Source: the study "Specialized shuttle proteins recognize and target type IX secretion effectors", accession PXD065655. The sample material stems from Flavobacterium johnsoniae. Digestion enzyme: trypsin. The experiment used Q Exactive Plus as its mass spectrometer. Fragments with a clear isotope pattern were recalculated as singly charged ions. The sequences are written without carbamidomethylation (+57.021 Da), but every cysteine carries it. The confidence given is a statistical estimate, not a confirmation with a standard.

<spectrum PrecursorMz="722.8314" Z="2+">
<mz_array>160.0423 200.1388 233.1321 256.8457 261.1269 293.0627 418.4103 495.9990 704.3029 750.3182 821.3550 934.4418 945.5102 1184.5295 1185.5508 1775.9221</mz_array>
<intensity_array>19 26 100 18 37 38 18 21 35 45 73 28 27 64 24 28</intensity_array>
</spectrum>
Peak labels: 233.13 a2; 821.36 y7; 1184.53 y10; 750.32 y6; 261.13 b2; 934.44 y8
Match: M(ox)ISYLANEM(ox)NAR
Probability correct: 90%
Modifications: oxidation on M1 and oxidation on M9 | Calculated mass: 1443.6486 Da | Precursor mass error: -0.3 ppm | Intensity explained: 58% | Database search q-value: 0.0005 | Stretches of unproven order: M1-I2, S3-Y4, N7-R12